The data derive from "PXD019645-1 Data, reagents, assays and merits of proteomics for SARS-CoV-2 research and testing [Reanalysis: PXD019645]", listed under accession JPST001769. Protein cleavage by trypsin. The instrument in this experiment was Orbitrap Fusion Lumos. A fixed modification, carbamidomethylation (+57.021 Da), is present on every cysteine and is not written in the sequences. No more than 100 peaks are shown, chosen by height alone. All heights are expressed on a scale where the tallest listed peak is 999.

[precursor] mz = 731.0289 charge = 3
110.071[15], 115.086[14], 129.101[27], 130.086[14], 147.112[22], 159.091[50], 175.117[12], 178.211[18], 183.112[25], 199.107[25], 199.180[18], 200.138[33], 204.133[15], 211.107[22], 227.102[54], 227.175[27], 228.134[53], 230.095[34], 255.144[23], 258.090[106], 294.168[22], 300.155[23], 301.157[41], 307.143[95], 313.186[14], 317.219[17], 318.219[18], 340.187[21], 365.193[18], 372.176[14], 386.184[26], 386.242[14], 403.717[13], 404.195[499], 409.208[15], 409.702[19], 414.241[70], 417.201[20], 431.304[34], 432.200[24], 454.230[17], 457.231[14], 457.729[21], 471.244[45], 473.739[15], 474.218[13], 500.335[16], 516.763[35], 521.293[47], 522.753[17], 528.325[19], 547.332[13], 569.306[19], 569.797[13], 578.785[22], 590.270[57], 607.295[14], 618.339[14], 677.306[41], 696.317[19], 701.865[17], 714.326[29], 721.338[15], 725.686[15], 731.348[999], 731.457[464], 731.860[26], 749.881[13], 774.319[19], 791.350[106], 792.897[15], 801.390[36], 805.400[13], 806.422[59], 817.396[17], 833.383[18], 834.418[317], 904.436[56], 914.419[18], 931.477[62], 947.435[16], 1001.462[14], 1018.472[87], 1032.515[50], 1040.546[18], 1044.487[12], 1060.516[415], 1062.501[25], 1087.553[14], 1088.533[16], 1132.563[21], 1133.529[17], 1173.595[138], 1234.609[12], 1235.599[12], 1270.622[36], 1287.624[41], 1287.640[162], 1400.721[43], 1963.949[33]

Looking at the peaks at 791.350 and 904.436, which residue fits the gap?
Gap 113.086: leucine or isoleucine (L/I), residue mass 113.084.

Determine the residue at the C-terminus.
Lysine, written K.

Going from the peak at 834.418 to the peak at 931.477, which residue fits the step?
The gap amounts to 97.059; the matching residue is proline (P) at residue mass 97.053.

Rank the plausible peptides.
LNHRPSEPELNLNSWPCK 99%

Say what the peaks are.
147.112 -> y(1), 307.143 -> y(2), 404.195 -> y(3), 590.270 -> y(4), 677.306 -> y(5), 791.350 -> y(6), 904.436 -> y(7), 1018.472 -> y(8), 1963.949 -> y(16), 228.134 -> b(2), 365.193 -> b(3), 521.293 -> b(4), 618.339 -> b(5), 834.418 -> b(7), 931.477 -> b(8), 1060.516 -> b(9), 1173.595 -> b(10), 1287.640 -> b(11), 1400.721 -> b(12), 129.101 -> y(1)-H2O, 130.086 -> y(1)-NH3, 386.184 -> y(3)-H2O, 774.319 -> y(6)-NH3, 1001.462 -> y(8)-NH3, 211.107 -> b(2)-NH3, 301.157 -> b(5)-NH3++, 817.396 -> b(7)-NH3, 457.231 -> b(8)-H2O++, 457.729 -> b(8)-NH3++, 578.785 -> b(10)-NH3++, 1270.622 -> b(11)-NH3, 792.897 -> b(14)-NH3++, 200.138 -> a(2), 806.422 -> a(7), 1032.515 -> a(9), 199.107 -> EP-CO internal, 227.102 -> EP internal, 230.095 -> PC-CO internal, 258.090 -> PC internal, 294.168 -> HR internal, 340.187 -> PEL internal, 454.230 -> PELN internal, 110.071 -> imm H, 159.091 -> imm W

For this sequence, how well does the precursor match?
Calculation gives m/z 731.0286, hence an error of +0.4 ppm.

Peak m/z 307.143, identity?
At m/z 307.143: y(2), corresponding to the last 2 residues (CK), charge 1+.